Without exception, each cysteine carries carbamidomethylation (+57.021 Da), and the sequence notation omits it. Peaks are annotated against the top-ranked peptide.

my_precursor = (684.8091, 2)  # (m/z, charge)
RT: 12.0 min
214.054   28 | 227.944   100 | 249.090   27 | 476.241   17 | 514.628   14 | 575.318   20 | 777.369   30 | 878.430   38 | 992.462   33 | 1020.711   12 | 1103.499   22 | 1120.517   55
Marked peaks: 249.090 -> b2, 476.241 -> y4, 575.318 -> y5, 777.369 -> y7, 878.430 -> y8, 992.462 -> y9, 1103.499 -> y10-NH3, 1120.517 -> y10
Sequence: TM[Oxidation]QNTSDVETAR (prob. 50%); or TM[Oxidation]QNTSDLDTAR (prob. 45%)

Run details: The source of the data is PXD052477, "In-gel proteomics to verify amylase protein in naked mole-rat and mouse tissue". Species in the dataset: Mus musculus and Heterocephalus glaber. Sample conditions: extract: in-gel tryptic digest. Proteins were cut into peptides with trypsin. Which instrument and fragmentation? Orbitrap Exploris 480 and HCD.